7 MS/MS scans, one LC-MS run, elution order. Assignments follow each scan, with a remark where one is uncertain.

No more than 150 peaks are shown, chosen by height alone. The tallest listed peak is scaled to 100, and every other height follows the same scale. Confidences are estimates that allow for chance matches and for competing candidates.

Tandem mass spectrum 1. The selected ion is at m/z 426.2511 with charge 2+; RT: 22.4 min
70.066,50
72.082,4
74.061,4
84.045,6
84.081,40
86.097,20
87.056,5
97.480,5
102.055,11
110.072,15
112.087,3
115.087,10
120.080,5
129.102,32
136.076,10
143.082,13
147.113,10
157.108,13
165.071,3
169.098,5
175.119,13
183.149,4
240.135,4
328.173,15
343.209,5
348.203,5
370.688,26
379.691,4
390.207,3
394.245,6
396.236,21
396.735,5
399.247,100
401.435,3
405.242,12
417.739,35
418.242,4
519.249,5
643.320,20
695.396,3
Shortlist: unidentified

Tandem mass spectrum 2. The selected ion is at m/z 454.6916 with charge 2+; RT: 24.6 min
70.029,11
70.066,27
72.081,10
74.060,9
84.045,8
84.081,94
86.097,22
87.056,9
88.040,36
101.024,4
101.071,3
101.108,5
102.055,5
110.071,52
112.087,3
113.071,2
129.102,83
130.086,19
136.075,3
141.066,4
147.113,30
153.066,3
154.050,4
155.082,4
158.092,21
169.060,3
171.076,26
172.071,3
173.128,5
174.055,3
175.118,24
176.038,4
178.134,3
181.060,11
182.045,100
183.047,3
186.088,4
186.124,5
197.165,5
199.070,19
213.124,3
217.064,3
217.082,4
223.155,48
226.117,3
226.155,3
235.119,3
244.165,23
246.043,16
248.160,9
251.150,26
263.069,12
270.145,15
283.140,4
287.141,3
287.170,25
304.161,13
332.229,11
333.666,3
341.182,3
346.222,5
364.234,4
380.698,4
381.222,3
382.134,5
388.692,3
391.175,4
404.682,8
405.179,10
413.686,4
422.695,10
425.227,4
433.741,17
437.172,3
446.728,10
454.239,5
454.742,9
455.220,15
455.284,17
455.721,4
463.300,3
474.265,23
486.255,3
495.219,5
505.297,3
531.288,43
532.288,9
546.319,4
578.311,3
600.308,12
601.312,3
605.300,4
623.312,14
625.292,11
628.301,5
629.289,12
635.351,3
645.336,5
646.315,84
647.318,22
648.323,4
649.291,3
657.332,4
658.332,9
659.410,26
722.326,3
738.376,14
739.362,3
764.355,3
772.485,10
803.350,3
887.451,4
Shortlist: no confident match
Part of the spectrum fits: HIIVDGKK [z=2] - 147.113 [y1], 251.150 [b2], 332.229 [y3], 364.234 [b3], 463.300 [b4], 635.351 [b6], 659.410 [y6]

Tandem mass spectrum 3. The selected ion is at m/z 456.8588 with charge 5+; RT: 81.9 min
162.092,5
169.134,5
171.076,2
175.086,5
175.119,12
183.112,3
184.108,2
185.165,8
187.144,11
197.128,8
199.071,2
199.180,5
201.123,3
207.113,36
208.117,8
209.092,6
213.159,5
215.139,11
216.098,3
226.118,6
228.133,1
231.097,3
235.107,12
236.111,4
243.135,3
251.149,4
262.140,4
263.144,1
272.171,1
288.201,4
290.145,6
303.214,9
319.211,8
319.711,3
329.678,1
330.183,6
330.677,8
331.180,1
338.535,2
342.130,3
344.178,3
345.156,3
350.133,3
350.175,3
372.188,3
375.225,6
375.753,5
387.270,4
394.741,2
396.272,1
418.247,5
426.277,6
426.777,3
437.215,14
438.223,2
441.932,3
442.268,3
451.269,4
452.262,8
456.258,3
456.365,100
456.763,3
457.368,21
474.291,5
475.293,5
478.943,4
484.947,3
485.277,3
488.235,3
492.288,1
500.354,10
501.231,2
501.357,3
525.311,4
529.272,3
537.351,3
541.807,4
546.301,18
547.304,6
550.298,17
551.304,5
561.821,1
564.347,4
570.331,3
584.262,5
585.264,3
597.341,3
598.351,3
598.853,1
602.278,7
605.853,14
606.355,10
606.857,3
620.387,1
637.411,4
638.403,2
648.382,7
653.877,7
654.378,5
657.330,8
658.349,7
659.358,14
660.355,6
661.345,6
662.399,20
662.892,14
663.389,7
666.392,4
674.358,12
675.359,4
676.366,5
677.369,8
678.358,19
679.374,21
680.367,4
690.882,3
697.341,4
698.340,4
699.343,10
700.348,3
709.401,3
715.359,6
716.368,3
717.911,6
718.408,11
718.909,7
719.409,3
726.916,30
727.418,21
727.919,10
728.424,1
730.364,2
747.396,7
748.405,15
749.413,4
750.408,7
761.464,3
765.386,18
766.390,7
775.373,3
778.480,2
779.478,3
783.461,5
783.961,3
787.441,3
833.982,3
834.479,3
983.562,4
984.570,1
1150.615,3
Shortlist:
1. LNKEETIELARPVLQQDRK, confident
Theoretical neutral mass: 2279.2597 Da | Mass error: -0.9 ppm | Matched intensity: 28% | From protein: Clathrin heavy chain (CHC1, P22137) | Taxon: Saccharomyces cerevisiae
Fragment annotation: 303.214 [y2], 546.301 [y4], 674.358 [y5], 787.441 [y6], 983.562 [y8], 492.288 [y8++], 570.331 [y9++], 605.853 [y10++], 662.399 [y11++], 441.932 [y11+++], 726.916 [y12++], 484.947 [y12+++], 783.461 [y13++], 833.982 [y14++], 228.133 [b2], 485.277 [b4], 243.135 [b4++], 715.359 [b6], 529.272 [y4-NH3], 657.330 [y5-NH3], 561.821 [y9-NH3++], 597.341 [y10-NH3++], 653.877 [y11-NH3++], 717.911 [y12-H2O++], 718.408 [y12-NH3++], 697.341 [b6-H2O], 344.178 [int ETI], 372.188 [int NKE], 488.235 [int KEET], 501.231 [int NKEE], 442.268 [y11+++ 13C], 547.304 [y4 13C], 606.355 [y10++ 13C], 606.857 [y10++ 13C2], 654.378 [y11-NH3++ 13C], 675.359 [y5 13C], 698.340 [b6-H2O 13C], 716.368 [b6 13C], 718.909 [y12-NH3++ 13C], 719.409 [y12-NH3++ 13C2], 727.418 [y12++ 13C], 727.919 [y12++ 13C2], 728.424 [y12++ 13C3], 783.961 [y13++ 13C], 834.479 [y14++ 13C], 984.570 [y8 13C]

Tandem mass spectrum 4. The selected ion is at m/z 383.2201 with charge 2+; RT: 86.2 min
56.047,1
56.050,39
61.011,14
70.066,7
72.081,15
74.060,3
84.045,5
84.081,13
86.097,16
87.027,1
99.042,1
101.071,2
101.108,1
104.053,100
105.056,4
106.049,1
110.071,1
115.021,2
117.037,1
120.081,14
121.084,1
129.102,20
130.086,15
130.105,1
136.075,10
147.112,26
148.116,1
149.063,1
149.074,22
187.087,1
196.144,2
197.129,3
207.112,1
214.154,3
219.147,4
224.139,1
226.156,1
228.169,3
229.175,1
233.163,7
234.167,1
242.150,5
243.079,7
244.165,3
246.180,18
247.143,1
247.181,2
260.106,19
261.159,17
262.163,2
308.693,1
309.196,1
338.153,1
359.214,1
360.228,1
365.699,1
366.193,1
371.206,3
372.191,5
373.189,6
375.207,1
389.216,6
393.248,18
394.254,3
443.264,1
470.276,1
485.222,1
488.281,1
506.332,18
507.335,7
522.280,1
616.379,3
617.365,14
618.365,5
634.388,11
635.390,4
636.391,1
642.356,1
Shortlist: unassigned

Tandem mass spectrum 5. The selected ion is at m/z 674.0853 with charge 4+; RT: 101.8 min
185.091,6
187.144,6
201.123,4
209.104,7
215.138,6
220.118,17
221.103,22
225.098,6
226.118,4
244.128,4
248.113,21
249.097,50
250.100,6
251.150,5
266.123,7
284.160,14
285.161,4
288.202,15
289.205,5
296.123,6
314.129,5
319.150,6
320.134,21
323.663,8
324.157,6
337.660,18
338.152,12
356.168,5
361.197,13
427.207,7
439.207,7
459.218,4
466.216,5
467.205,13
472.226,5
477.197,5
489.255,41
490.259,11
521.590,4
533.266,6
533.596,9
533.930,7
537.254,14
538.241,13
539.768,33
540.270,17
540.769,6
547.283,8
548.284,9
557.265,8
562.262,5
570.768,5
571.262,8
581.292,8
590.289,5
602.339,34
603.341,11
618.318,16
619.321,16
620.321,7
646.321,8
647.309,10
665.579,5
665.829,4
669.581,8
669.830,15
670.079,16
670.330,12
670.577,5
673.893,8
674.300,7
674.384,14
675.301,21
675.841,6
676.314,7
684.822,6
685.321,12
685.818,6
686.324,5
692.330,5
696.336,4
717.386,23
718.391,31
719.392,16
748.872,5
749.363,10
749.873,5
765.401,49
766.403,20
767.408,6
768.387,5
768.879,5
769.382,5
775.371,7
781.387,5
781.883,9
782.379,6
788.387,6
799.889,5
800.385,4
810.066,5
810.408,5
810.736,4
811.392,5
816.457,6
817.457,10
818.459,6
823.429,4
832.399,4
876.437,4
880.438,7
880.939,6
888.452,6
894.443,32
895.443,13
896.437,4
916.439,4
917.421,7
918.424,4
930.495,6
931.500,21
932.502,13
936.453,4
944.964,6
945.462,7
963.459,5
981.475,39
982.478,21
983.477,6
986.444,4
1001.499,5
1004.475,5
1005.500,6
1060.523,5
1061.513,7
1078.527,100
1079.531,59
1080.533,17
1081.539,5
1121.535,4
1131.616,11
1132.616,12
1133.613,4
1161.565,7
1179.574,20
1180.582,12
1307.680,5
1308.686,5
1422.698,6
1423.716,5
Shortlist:
1. QHAFAHIESHLDKTPSEYIQWR, confident
Theoretical neutral mass: 2692.3146 Da | Mass error: -0.9 ppm | Matched intensity: 65%
Fragment annotation: 361.197 [y2], 489.255 [y3], 602.339 [y4], 765.401 [y5], 894.443 [y6], 981.475 [y7], 1078.527 [y8], 539.768 [y8++], 1179.574 [y9], 590.289 [y9++], 1307.680 [y10], 1422.698 [y11], 768.387 [y12++], 880.438 [y14++], 944.964 [y15++], 1001.499 [y16++], 810.066 [y20+++], 266.123 [b2], 692.330 [b6], 472.226 [y3-NH3], 876.437 [y6-H2O], 439.207 [y6-NH3++], 963.459 [y7-H2O], 1060.523 [y8-H2O], 1161.565 [y9-H2O], 936.453 [y15-NH3++], 248.113 [b2-H2O], 249.097 [b2-NH3], 319.150 [b3-H2O], 320.134 [b3-NH3], 466.216 [b4-H2O], 467.205 [b4-NH3], 537.254 [b5-H2O], 538.241 [b5-NH3], 337.660 [b6-H2O++], 338.152 [b6-NH3++], 788.387 [b7-NH3], 916.439 [b8-H2O], 917.421 [b8-NH3], 459.218 [b8-NH3++], 570.768 [b10-H2O++], 571.262 [b10-NH3++], 684.822 [b12-H2O++], 685.321 [b12-NH3++], 748.872 [b13-H2O++], 749.363 [b13-NH3++], 799.889 [b14-NH3++], 669.581 [precursor-H2O++++], 669.830 [precursor-NH3++++], 185.091 [int PS], 209.104 [int HA], 225.098 [int SH], 244.128 [int DK], 251.150 [int HI], 356.168 [int HAF], 427.207 [int HAFA], 477.197 [int PSEY], 250.100 [b2-NH3 13C], 490.259 [y3 13C], 540.270 [y8++ 13C], 540.769 [y8++ 13C2], 603.341 [y4 13C], 670.079 [precursor-NH3++++ 13C], 670.330 [precursor-NH3++++ 13C2], 670.577 [precursor-NH3++++ 13C3], 685.818 [b12-NH3++ 13C], 686.324 [b12-NH3++ 13C2], 766.403 [y5 13C], 767.408 [y5 13C2], 800.385 [b14-NH3++ 13C], 810.408 [y20+++ 13C], 810.736 [y20+++ 13C2], 880.939 [y14++ 13C], 895.443 [y6 13C], 918.424 [b8-NH3 13C], 945.462 [y15++ 13C], 982.478 [y7 13C], 983.477 [y7 13C2], 1079.531 [y8 13C], 1080.533 [y8 13C2], 1081.539 [y8 13C3], 1180.582 [y9 13C], 1308.686 [y10 13C]

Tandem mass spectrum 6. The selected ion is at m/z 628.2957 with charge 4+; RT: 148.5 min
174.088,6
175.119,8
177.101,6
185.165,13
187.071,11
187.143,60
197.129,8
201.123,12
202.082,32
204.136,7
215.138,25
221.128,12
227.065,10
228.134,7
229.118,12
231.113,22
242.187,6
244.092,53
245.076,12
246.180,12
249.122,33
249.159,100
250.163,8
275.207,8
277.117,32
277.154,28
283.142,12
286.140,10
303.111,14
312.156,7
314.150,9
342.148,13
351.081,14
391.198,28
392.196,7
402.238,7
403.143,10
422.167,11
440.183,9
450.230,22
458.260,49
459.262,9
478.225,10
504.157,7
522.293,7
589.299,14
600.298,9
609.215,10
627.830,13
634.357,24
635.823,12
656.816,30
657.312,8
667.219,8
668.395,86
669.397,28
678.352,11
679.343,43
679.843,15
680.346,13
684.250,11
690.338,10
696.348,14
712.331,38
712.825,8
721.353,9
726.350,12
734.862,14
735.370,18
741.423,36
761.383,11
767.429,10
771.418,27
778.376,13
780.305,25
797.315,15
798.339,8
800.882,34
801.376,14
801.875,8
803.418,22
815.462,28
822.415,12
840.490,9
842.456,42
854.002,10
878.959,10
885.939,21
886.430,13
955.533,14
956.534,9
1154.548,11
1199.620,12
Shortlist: unassigned

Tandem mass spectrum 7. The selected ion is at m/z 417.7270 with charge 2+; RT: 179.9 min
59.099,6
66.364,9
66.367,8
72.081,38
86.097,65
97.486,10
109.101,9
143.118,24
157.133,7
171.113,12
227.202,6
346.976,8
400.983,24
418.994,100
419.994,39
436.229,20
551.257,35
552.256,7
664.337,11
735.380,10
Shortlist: not identified

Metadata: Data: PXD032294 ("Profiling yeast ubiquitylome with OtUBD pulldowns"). The origin of the sample is Saccharomyces cerevisiae. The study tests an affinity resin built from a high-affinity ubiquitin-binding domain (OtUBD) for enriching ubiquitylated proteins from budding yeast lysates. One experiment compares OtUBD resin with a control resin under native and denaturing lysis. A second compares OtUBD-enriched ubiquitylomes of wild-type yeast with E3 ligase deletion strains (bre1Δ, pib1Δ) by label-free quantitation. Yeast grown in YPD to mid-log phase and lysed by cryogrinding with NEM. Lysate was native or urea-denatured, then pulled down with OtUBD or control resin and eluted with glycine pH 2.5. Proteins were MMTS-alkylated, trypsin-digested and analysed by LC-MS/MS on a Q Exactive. Enzyme used for proteolysis: trypsin. What were the spectra measured on? Q Exactive.